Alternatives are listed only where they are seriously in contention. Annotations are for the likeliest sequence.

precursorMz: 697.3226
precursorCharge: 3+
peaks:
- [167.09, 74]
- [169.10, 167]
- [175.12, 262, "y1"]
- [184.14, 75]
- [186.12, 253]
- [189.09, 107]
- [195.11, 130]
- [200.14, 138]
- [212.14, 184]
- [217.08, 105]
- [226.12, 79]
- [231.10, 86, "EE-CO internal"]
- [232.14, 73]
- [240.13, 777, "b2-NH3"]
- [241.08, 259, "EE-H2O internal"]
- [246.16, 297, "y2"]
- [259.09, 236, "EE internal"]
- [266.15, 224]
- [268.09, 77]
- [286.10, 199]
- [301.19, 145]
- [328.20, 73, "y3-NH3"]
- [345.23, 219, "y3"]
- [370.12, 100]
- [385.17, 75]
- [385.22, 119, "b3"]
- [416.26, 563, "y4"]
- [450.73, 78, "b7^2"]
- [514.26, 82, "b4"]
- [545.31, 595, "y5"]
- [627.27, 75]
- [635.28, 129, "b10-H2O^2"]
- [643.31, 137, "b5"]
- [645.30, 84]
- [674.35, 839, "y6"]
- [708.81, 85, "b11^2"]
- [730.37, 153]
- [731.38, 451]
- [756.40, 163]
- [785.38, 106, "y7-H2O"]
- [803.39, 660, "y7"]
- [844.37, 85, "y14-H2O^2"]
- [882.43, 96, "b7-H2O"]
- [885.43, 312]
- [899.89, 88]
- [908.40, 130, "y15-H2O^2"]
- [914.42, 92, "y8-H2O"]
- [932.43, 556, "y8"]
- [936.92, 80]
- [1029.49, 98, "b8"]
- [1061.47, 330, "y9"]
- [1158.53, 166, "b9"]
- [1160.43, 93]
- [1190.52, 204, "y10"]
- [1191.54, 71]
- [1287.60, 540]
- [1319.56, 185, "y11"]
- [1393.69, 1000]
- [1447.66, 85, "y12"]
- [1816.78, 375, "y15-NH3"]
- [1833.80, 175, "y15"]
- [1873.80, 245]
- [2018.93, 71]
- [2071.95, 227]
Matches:
1. [Carbamidomethyl]-AKQEEKEEEEEEEAVAR - moderate, 65%
Neutral mass: 2088.946 Da

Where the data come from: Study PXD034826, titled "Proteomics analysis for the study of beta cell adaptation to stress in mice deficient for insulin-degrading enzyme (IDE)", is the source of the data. Species sampled: Mus musculus. Sample details: strain: NOD; material: pancreatic islets. Enzyme used for proteolysis: trypsin. Mass spectrometer: timsTOF. Fragments with a clear isotope pattern were recalculated as singly charged ions.